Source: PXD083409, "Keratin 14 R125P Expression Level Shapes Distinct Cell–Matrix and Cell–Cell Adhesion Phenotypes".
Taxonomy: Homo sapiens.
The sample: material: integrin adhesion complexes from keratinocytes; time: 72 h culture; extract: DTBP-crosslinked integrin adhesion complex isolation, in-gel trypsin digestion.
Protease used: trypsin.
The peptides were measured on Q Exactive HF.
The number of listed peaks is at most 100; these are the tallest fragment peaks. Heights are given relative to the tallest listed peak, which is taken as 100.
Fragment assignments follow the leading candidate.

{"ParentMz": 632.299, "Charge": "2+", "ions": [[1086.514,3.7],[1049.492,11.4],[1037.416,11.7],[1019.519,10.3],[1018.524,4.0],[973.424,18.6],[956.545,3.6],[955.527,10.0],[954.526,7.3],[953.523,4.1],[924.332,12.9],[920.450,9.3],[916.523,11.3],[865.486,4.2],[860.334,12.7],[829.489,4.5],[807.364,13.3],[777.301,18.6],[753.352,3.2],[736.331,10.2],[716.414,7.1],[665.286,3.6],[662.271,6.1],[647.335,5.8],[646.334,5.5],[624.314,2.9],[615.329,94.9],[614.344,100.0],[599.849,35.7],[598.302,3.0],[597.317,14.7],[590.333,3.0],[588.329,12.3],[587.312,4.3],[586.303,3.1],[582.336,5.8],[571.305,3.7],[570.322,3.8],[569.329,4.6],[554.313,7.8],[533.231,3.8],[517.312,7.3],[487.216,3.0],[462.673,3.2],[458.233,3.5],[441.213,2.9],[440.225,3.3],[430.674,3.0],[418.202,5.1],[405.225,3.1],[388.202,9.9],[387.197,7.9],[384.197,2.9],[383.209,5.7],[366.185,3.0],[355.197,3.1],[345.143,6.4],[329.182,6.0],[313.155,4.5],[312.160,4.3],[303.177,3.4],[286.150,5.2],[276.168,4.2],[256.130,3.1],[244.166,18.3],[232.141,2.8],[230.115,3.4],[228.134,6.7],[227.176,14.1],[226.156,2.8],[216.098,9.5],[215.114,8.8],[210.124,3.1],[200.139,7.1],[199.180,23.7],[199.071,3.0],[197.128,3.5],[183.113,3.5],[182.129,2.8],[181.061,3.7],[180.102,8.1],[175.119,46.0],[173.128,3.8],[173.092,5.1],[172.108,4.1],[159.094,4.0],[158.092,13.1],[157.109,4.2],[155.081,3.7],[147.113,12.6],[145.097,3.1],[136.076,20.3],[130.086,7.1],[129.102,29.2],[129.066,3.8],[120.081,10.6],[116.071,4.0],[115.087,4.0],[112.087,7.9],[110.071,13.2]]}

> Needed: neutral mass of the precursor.
1262.583 Da, which is the difference m/z − 1.00728 multiplied by 2.

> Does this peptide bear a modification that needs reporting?
Yes, the peptide bears oxidation on M4.

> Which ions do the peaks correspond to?
175.119 is y(1); 418.202 is y(3); 533.231 is y(4); 662.271 is y(5); 777.301 is y(6); 924.332 is y(7); 462.673 is y(7)^2+; 1037.416 is y(8); 227.176 is b(2); 157.109 is y(1)-18; 158.092 is y(1)-17; 860.334 is y(7)-64; 430.674 is y(7)-64^2+; 973.424 is y(8)-64; 199.180 is a(2); 112.087 is R-17 immonium; 159.094 is y(1)-17 isotope

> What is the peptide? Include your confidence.
ILLM(ox)DEDQDR - 99%